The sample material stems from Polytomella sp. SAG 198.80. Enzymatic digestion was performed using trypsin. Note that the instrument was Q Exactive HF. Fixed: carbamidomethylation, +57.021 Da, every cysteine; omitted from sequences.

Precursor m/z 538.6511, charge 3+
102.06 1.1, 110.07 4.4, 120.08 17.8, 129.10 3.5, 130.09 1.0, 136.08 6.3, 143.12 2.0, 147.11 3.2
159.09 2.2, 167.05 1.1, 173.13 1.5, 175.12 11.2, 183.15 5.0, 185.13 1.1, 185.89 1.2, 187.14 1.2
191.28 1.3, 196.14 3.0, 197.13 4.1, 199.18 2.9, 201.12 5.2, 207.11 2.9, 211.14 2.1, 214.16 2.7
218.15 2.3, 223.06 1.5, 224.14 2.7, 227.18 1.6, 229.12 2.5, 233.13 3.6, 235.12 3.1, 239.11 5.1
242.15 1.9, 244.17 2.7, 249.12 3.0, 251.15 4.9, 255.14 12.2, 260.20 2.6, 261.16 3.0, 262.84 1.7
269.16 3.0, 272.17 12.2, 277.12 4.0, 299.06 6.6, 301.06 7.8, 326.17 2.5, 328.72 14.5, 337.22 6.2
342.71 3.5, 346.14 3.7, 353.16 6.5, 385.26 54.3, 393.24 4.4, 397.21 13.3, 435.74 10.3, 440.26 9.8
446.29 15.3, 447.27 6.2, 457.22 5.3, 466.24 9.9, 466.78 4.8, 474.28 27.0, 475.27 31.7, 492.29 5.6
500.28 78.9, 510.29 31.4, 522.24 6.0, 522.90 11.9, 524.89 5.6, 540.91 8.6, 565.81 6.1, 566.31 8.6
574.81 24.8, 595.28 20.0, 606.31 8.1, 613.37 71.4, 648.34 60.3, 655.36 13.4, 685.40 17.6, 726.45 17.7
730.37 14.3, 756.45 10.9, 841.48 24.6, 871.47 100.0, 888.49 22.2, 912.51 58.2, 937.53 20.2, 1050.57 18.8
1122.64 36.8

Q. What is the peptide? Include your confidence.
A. {"QIIHPLADLLDIPR": 0.99}

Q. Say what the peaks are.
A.
110.07 imm H
175.12 y1
183.15 int. PL-CO
185.13 int. LA
199.18 int. II-CO
201.12 int. DL-CO
211.14 int. PL
214.16 a2
224.14 b2-H2O
227.18 int. II
229.12 int. DL
235.12 int. HP
242.15 b2
251.15 int. IH
255.14 y2-NH3
272.17 y2
326.17 int. DIP
337.22 b3-H2O
342.71 b6-H2O 2+
385.26 y3
397.21 int. PLAD
435.74 b8-H2O 2+
474.28 b4-H2O
475.27 b4-NH3
492.29 b4
500.28 y4
510.29 int. PLADL
613.37 y5
685.40 b6-NH3
726.45 y6
756.45 b7-NH3
841.48 y7
871.47 b8-NH3
888.49 b8
912.51 y8
1122.64 y10

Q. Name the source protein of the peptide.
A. phosphoserine phosphatase (PPAR00522_LOCUS17024, A0A7S0V9Q1, Polytomella parva), residues 153 to 166.